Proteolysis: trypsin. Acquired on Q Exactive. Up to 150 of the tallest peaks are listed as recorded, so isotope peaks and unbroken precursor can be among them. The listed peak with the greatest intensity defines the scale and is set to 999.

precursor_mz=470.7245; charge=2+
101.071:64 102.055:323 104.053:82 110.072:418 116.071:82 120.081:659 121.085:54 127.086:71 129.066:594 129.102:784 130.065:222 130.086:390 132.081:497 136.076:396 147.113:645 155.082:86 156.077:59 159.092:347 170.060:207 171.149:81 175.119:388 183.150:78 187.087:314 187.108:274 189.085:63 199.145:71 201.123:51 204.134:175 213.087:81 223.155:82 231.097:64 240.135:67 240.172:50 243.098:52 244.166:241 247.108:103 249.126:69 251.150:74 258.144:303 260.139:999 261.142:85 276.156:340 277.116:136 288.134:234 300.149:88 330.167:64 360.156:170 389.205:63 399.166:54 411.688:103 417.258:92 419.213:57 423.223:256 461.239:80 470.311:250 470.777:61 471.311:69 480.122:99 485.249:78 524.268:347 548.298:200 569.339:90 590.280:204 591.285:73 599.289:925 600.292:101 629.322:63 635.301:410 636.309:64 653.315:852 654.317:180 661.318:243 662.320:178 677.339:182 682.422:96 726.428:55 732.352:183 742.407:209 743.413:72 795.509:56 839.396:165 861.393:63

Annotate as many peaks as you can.
immonium E	102.055
immonium F	120.081
immonium F M+1	121.085
y1-18	129.102
y1-17	130.086
y1	147.113
immonium W	159.092
y2-18	258.144
a2	260.139
a2 M+1	261.142
y2	276.156
b2	288.134
b3-18	399.166
y6-17(2+)	411.688
y3	423.223
y4	524.268
y5-18	635.301
y5-18 M+1	636.309
y5	653.315
y5 M+1	654.317
y6	839.396

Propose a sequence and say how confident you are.
TWETFEK, probability 0.99

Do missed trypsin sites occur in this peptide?
Missed cleavages: none.

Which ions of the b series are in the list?
b2.

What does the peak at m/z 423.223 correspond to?
That peak, m/z 423.223, is y3: the last 3 residues (FEK), charge 1+.

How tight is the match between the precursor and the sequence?
Calculated m/z: 470.7242; error: +0.7 ppm.